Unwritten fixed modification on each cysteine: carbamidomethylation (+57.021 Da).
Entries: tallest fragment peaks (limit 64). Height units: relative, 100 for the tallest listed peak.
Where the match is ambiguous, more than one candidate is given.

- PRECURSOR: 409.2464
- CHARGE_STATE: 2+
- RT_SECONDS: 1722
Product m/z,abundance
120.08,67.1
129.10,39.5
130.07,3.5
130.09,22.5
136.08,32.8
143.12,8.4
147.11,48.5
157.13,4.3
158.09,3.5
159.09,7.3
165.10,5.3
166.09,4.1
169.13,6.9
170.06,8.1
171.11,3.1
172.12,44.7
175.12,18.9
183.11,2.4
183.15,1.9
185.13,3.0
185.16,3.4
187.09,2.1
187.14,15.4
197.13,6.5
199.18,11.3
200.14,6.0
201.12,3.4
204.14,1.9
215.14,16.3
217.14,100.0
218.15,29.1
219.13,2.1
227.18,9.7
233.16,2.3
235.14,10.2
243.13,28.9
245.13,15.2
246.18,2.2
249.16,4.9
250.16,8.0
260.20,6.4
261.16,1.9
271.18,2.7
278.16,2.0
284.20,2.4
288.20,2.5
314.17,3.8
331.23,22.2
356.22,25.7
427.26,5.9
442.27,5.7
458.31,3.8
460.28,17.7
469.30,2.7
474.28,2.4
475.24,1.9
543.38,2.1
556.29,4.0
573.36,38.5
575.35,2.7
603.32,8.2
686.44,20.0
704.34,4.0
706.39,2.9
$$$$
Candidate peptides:
  MLIELAK	0.75
  MLLELAK	0.20
These differ only by I and L, which have the same mass.
Assignments for the leading candidate: 129.10: y1-H2O, 130.09: y1-NH3, 147.11: y1, 157.13: internal LA-CO, 185.13: internal LA, 199.18: internal LI-CO, 200.14: y2-H2O, 201.12: y2-NH3, 215.14: internal IE-CO, 217.14: a2, 218.15: y2, 227.18: internal LI, 243.13: internal IE, 245.13: b2, 314.17: internal ELA, 331.23: y3, 356.22: internal LIE, 427.26: internal IELA, 442.27: y4-H2O, 460.28: y4, 469.30: internal LIEL, 573.36: y5, 686.44: y6

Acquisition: This one is from Gallus gallus. Experimental condition: material: enrichment culture cell pellet from caecal digesta; treatment: 13C-labelled myo-inositol, 1 mM; dose: 1 mM; time: 8 hour incubation; medium: anaerobic minimal medium, 39 °C. The protein sample was treated with trypsin for digestion. The mass spectrometer used was Q Exactive HF, with HCD as the fragmentation method.